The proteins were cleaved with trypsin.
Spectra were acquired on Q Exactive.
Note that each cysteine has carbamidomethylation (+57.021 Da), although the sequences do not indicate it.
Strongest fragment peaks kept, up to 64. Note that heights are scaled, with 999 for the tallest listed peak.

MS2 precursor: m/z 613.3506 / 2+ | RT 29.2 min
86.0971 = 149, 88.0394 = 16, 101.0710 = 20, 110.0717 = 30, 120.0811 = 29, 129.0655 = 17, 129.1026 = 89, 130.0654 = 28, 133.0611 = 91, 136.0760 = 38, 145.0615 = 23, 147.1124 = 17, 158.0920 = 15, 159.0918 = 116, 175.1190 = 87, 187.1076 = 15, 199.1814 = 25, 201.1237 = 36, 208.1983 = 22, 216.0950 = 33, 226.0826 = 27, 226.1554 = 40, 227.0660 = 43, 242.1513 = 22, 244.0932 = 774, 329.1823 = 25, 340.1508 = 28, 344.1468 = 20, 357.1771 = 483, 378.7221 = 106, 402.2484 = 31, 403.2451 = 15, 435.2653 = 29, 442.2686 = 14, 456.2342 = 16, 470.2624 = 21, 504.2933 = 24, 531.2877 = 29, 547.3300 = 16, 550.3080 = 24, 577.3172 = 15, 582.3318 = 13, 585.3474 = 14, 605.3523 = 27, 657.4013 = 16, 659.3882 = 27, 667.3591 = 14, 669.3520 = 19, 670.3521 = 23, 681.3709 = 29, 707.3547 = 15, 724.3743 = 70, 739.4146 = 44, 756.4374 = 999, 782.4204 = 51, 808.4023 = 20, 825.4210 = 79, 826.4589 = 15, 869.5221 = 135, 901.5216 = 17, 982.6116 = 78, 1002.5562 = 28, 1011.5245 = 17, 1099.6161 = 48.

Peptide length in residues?
10 amino acid residues.

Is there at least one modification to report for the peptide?
No, there is none to report.

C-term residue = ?
R (arginine).

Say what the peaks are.
175.1190 y_1 +R, 402.2484 y_3 +NL, 531.2877 y_4 +E, 659.3882 y_5 +K, 756.4374 y_6 +P, 378.7221 y_6^2, 869.5221 y_7 +I, 435.2653 y_7^2, 982.6116 y_8 +L, 244.0932 b_2 +DQ, 357.1771 b_3 +L, 470.2624 b_4 +I, 158.0920 y_1-NH3, 739.4146 y_6-NH3, 226.0826 b_2-H2O, 227.0660 b_2-NH3, 340.1508 b_3-NH3, 88.0394 a_1, 329.1823 a_3, 442.2686 a_4, 226.1554 internal PK, 242.1513 internal QL, 86.0971 immonium L/I, 101.0710 immonium Q

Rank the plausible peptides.
  DQLIPKENLR - 0.99

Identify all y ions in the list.
y1, y3, y4, y5, y6, y7 and y8.

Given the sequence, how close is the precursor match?
Error in ppm: +3.3 (calculated m/z 613.3486).

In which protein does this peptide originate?
Transcription termination/antitermination protein NusA (nusA, A0AA88Z5J6, Burkholderia cepacia), residues 167 to 176; number of other genes with the same peptide: 1.

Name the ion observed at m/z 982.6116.
The ion at m/z 982.6116 is y_8, corresponding to the last 8 residues (LIPKENLR), charge 1+.